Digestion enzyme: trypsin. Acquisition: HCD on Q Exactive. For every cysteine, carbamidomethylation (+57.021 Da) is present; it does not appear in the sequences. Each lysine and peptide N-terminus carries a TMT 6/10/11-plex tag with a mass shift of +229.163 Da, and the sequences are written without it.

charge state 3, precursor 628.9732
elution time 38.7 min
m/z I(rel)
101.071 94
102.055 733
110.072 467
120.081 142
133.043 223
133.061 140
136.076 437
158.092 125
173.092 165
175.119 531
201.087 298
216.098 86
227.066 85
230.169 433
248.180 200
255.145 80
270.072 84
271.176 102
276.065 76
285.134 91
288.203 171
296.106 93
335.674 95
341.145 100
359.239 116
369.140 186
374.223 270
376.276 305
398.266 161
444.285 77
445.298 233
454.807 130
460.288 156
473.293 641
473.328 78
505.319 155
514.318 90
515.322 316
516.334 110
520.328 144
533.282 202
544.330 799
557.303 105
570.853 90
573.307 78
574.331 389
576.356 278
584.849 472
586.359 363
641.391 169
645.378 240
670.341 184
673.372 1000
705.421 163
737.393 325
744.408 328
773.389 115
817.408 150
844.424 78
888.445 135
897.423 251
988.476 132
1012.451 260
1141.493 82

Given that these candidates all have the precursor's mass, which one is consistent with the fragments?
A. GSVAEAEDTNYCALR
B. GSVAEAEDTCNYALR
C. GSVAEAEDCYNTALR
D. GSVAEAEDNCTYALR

Answer: C, GSVAEAEDCYNTALR.

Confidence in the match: high, 99%
Fragment annotation:
673.372 → b5
544.330 → b4
102.055 → imm E
473.293 → b3
175.119 → y1
136.076 → imm Y
230.169 → intact tag
574.331 → y5
744.408 → b6
737.393 → y6
201.087 → internal AE
374.223 → b2
1012.451 → y8
897.423 → y7
645.378 → a5
445.298 → a3
133.043 → imm C(cam)
288.203 → y2
173.092 → internal TA
460.288 → y4
988.476 → b8
158.092 → y1-17
359.239 → y3
516.334 → a4
557.303 → y5-17
271.176 → y2-17
216.098 → internal NT
1141.493 → y9
276.065 → internal DC